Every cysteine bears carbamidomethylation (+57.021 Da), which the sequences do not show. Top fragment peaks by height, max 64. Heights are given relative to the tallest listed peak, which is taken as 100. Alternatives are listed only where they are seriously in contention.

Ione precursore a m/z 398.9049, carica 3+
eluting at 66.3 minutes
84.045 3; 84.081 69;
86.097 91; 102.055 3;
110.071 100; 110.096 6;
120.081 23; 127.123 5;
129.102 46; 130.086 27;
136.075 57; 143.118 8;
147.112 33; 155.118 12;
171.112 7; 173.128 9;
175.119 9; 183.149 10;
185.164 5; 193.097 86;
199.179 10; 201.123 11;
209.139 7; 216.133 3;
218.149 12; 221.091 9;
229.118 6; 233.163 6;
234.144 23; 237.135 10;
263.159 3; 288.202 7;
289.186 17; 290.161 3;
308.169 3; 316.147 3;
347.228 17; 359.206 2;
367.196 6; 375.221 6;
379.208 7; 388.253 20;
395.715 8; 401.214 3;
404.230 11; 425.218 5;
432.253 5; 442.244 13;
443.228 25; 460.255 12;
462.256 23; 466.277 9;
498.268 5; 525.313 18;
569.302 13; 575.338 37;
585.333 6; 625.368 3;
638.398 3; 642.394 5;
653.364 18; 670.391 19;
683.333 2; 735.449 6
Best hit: (+26)-KGFTPLHVAAK
Chance of being right: 85%
Other possibilities: other - 15%
Monoisotopic mass: 1193.6921 Da
Precursor mass error: +0.7 ppm
Share of listed intensity explained: 62%
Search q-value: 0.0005
Fragment matches:
147.112  y1
218.149  y2
289.186  y3
388.253  y4
525.313  y5
263.159  y5^2
638.398  y6
735.449  y7
155.118  b1
359.206  b3
460.255  b4
670.391  b6
404.230  b7^2
129.102  y1-18
130.086  y1-17
201.123  y2-17
442.244  b4-18
443.228  b4-17
653.364  b6-17
395.715  b7-17^2
127.123  a1
642.394  a6
143.118  internal VA-28
171.112  internal VA
209.139  internal HV-28
237.135  internal HV
308.169  internal HVA
379.208  internal HVAA
84.081  immonium K-17
86.097  immonium L/I
110.071  immonium H
120.081  immonium F

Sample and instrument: Sample organism: Mus musculus. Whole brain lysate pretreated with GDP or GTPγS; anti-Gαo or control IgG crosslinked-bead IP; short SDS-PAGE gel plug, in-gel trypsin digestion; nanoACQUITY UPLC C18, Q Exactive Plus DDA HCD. Peptides were produced with trypsin as the protease. Instrument: Q Exactive Plus.